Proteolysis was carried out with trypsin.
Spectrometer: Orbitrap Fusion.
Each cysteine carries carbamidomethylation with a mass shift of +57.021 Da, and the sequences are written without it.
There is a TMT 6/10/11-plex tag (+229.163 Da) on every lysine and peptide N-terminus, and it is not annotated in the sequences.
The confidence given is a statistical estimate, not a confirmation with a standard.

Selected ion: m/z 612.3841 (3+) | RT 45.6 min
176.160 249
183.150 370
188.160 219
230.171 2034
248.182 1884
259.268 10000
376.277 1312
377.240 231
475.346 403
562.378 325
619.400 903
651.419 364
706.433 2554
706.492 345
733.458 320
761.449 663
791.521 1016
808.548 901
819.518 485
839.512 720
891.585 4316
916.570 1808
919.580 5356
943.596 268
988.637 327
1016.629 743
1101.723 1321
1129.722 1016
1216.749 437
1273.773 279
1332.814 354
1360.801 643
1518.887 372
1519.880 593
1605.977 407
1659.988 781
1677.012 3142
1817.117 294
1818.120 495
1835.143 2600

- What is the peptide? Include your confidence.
  FKGQPISGSVK
Match confidence: 99%

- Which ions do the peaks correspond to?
  230.171 [cleaved tag], 376.277 [y1+], 377.240 [b1+], 475.346 [y2+], 562.378 [y3+], 619.400 [y4+], 706.433 [y5+], 791.521 [b3+], 819.518 [y6+], 891.585 [a4+], 916.570 [y7+], 919.580 [b4+], 988.637 [a5+], 1016.629 [b5+], 1101.723 [a6+], 1129.722 [b6+], 1216.749 [b7+], 1273.773 [b8+], 1332.814 [a9+], 1360.801 [b9+], 1835.143 [parent+]

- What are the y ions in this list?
  y1, y2, y3, y4, y5, y6 and y7.

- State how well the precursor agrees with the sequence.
  From the calculated m/z, 612.3834, an error of +1.1 ppm follows.